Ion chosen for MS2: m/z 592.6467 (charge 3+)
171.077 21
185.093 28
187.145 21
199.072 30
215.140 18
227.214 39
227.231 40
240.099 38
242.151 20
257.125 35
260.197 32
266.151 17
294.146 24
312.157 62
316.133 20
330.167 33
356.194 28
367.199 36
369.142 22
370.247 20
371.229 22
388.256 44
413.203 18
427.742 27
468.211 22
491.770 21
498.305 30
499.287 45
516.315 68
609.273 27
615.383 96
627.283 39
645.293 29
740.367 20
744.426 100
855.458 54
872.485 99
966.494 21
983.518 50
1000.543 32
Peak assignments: {"260.197": "y2 +LK", "388.256": "y3 +Q", "516.315": "y4 +Q", "615.383": "y5 +V", "744.426": "y6 +E", "872.485": "y7 +Q", "1000.543": "y8 +Q", "330.167": "b3 +ESL", "370.247": "y3-H2O", "371.229": "y3-NH3", "498.305": "y4-H2O", "499.287": "y4-NH3", "855.458": "y7-NH3", "427.742": "y7-H2O^2+", "983.518": "y8-NH3", "491.770": "y8-H2O^2+", "199.072": "b2-H2O", "312.157": "b3-H2O", "645.293": "b6-H2O", "187.145": "TL-CO internal", "215.140": "TL internal", "242.151": "LQ internal", "257.125": "QQ internal", "356.194": "VQQ internal"}
Sequence: ESLMTTLQQEVQQLK
Match confidence: confident
Modified residues: none; Chemical formula: C75H130N20O27S; Precursor mass error: +2.7 ppm; Explained intensity: 70%; Backbone bonds with an ion: 8 of 14; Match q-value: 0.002; Protein's organism: Danio rerio; Measured neutral mass: 1774.918 Da

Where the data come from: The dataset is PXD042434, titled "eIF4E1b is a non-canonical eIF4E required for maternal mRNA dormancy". Organism(s): Danio rerio. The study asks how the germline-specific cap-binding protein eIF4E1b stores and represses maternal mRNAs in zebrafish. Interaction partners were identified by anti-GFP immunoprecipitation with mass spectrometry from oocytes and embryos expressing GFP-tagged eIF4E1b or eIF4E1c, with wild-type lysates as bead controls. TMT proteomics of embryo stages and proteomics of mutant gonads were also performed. Anti-GFP agarose immunoprecipitation from oocyte or embryo lysates, on-bead tryptic digestion; nanoLC (PepMap C18, 120 min gradient) on Orbitrap Exploris 480 or Orbitrap Eclipse with FAIMS, data-dependent acquisition. Digestion: trypsin. Fragmentation was done with HCD.